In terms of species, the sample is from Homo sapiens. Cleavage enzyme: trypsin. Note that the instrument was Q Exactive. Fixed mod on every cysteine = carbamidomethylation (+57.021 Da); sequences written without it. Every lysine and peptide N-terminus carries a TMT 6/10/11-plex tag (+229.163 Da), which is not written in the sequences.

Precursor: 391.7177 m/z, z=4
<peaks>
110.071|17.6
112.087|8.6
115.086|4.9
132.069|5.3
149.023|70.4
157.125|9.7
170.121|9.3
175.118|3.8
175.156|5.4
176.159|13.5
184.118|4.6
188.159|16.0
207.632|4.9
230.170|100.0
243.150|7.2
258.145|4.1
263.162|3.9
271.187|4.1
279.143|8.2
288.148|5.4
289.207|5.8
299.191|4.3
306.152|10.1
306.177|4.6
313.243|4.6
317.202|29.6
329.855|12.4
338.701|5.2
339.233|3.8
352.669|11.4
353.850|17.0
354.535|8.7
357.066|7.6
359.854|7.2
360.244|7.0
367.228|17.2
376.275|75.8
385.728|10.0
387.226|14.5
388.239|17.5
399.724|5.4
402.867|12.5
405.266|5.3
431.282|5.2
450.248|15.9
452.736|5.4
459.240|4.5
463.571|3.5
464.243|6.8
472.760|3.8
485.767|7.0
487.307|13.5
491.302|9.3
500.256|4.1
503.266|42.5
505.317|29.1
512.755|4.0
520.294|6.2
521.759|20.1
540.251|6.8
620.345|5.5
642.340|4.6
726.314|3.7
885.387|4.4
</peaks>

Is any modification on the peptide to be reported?
No modifications to list.

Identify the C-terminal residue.
Lysine (K)

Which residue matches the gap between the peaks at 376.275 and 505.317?
The residue mass of glutamate (E) is 129.043, which matches the gap of 129.042.

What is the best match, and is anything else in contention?
SADRREDEK (prob. 99%)

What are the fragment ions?
m/z 376.275: y1
m/z 505.317: y2
m/z 620.345: y3
m/z 354.535: y6^3
m/z 317.202: b1
m/z 388.239: b2
m/z 503.266: b3
m/z 472.760: b6^2
m/z 353.850: b7^3
m/z 487.307: y2-H2O
m/z 642.340: b4-NH3
m/z 399.724: b5-NH3^2
m/z 464.243: b6-NH3^2
m/z 521.759: b7-NH3^2
m/z 289.207: a1
m/z 360.244: a2
m/z 112.087: imm. R-NH3
m/z 230.170: intact tag

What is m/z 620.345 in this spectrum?
The peak at m/z 620.345 is the ion y3, which here means the last 3 residues (DEK), charge 1+.